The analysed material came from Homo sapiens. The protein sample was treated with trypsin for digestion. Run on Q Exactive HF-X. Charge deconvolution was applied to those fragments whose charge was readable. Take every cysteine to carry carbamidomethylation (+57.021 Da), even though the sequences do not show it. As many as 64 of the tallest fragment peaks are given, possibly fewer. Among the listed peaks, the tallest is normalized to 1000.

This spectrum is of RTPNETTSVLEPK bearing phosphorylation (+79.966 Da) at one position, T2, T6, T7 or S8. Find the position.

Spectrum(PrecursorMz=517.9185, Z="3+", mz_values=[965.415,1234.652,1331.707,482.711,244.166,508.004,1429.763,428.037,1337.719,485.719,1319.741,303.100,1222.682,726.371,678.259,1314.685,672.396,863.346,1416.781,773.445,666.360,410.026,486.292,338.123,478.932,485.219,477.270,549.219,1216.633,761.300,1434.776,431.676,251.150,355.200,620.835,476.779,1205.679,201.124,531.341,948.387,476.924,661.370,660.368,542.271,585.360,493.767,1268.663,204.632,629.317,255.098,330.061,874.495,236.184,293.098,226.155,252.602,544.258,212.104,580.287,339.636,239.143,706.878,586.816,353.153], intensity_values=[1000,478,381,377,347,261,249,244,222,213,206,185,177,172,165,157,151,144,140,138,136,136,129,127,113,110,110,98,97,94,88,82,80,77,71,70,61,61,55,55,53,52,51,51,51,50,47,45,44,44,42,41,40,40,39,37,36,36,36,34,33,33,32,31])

Checked against b2 at 338.123, b4 at 549.219 and b5 at 678.259: T2 fits, no fit for T6. T2 accounts for b2 at 338.123, b5 at 678.259 and y7 at 773.445, which T7 cannot do. Checked against y6 at 672.396, b5 at 678.259 and y7 at 773.445: T2 fits, no fit for S8. The modification is on T2: RT[Phospho]PNETTSVLEPK.

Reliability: 0.99
Explained peaks: 226.155 (y2-H2O) | 244.166 (y2) | 338.123 (b2) | 339.636 (b5++) | 355.200 (y3-H2O) | 431.676 (b7-H2O++) | 486.292 (y4) | 549.219 (b4) | 580.287 (b5-H3PO4) | 585.360 (y5) | 672.396 (y6) | 678.259 (b5) | 761.300 (b6-H2O) | 773.445 (y7) | 863.346 (b7-NH3) | 874.495 (y8)